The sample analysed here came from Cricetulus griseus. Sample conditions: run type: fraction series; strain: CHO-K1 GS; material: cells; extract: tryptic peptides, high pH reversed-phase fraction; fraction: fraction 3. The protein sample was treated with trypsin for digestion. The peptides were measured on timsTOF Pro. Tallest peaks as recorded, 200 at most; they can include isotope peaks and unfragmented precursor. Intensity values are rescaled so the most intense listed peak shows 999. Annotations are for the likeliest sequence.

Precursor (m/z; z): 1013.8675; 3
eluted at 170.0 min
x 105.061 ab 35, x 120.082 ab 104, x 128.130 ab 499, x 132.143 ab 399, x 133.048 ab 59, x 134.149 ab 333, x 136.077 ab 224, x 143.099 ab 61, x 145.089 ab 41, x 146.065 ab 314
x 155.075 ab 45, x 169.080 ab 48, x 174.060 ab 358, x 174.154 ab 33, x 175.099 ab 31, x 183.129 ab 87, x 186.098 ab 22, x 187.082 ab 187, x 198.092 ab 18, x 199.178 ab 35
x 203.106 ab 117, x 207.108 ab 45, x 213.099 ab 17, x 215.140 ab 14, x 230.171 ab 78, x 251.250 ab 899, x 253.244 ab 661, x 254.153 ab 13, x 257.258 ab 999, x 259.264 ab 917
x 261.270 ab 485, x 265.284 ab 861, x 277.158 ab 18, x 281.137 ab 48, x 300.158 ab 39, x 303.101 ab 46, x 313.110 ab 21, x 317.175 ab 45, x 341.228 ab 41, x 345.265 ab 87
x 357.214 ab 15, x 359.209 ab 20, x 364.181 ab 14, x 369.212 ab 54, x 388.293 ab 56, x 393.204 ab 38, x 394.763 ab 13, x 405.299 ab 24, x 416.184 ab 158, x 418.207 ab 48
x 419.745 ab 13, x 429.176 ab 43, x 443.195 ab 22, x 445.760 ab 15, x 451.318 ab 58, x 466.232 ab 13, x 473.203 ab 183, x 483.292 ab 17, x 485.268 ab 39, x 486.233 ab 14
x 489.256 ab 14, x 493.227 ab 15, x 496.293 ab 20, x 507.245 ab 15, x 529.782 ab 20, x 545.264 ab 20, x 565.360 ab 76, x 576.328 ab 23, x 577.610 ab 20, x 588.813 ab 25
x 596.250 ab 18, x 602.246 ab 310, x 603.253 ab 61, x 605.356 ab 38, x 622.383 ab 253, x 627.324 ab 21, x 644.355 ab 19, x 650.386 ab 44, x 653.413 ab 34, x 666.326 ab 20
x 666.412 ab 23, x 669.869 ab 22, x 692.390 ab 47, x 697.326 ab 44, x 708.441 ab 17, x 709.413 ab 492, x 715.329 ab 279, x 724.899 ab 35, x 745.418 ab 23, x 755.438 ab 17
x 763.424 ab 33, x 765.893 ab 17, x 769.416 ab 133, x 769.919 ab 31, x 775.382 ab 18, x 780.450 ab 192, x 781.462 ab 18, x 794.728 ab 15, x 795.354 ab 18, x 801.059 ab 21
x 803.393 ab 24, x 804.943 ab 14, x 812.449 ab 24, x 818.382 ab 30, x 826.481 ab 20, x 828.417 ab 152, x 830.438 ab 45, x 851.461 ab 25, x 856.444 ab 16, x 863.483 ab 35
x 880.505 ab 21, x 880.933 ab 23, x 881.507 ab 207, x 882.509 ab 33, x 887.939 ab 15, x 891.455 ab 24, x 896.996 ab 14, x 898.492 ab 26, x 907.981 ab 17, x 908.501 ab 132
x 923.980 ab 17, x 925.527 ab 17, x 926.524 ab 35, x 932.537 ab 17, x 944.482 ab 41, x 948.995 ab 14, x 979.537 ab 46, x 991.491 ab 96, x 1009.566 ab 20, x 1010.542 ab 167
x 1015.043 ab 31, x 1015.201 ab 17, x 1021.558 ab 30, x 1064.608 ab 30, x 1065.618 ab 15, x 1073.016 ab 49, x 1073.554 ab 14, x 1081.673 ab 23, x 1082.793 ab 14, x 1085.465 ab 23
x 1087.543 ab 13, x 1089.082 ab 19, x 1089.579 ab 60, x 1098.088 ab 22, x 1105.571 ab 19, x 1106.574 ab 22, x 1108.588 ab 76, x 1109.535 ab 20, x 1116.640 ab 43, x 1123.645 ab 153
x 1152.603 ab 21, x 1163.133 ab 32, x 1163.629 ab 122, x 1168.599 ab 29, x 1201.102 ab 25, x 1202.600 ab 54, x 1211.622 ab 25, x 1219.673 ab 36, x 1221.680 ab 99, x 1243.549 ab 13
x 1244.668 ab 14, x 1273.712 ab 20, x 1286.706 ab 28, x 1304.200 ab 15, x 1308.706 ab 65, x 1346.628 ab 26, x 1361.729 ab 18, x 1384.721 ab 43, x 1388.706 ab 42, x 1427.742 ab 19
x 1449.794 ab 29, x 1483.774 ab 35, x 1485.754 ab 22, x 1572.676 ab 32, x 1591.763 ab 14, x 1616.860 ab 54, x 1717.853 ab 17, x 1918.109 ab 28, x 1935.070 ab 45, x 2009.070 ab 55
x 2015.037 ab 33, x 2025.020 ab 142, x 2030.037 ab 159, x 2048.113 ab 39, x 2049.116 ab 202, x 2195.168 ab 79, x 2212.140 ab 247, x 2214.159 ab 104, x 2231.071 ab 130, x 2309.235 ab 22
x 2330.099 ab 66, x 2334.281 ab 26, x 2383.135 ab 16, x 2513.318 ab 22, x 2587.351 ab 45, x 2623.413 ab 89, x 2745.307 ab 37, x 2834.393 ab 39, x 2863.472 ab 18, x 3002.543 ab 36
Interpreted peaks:
451.32  y1 +K(+304.21)
565.36  y2 +N
622.38  y3 +G
709.41  y4 +S
780.45  y5 +A
881.51  y6 +T
1010.54  y7 +E
1123.65  y8 +I
1286.71  y9 +Y
1935.07  y12 +K(+304.21)SE
2049.12  y13 +N
2212.14  y14 +Y
1106.57  y14 2+
1163.13  y15 2+ +L
1219.67  y16 2+ +L
174.06  b1 +(+42.01)-M
303.10  b2 +E
416.18  b3 +L
473.20  b4 +G
602.25  b5 +E
715.33  b6 +L
828.42  b7 +L
991.49  b8 +Y
769.42  b10 2+ +NK(+304.21)
2030.04  b14
605.36  y3-NH3
692.39  y4-NH3
763.42  y5-NH3
863.48  y6-H2O
1485.75  y11-NH3
2195.17  y14-NH3
1098.09  y14-NH3 2+
1304.20  y18-NH3 2+
697.33  b6-H2O
1201.10  b18-NH3 2+
146.07  a1
493.23  internal-SEYI
507.25  internal-YIET
812.45  internal-K(+304.21)SEY
136.08  Y immonium
128.13  reporter
132.14  reporter
134.15  reporter
603.25  b5 13C
769.92  b10 2+ 13C
882.51  y6 13C
Putative IDs: {"(+42.01)-MELGELLYNK(+304.21)SEYIETASGNK(+304.21)": "firm"}
Modified residues: acetylation on the N-terminus, a TMTpro tag on K10 and a TMTpro tag on K21
Elemental formula: C122[13C]14H217N27[15N]4O44S
Calculated mass: 3038.5767 Da
Precursor mass error: +1.3 ppm
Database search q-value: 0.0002
Order not fixed by the main ion series: S11-E12